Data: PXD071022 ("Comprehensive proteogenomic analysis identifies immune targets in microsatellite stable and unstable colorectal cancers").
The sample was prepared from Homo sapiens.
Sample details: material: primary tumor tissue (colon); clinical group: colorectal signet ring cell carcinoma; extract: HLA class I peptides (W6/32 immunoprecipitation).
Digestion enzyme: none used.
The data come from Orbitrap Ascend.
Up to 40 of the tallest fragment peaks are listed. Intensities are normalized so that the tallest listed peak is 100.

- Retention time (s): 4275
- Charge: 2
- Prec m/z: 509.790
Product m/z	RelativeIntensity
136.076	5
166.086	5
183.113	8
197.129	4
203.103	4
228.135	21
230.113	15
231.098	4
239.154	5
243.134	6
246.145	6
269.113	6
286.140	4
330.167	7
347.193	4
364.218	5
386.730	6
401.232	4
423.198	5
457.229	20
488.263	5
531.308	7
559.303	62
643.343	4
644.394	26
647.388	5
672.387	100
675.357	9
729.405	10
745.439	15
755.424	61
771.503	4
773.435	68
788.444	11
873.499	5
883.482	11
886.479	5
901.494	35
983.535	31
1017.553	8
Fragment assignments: 228.135 [y2-18], 230.113 [internal TQ], 246.145 [y2], 330.167 [y3-17], 347.193 [y3], 401.232 [b3], 488.263 [b4], 531.308 [a5], 559.303 [b5], 644.394 [a6], 672.387 [b6], 745.439 [a7], 755.424 [b7-18], 773.435 [b7], 873.499 [a8], 883.482 [b8-18], 901.494 [b8]
Sequence: RLMSALTQV
P(correct): 99%
PTMs: none
Chemical formula: C43H79N13O13S
Calculated monoisotopic mass: 1017.5641 Da
Bonds covered: 6 of 8
Organism: Homo sapiens
Neutral mass: 1017.565 Da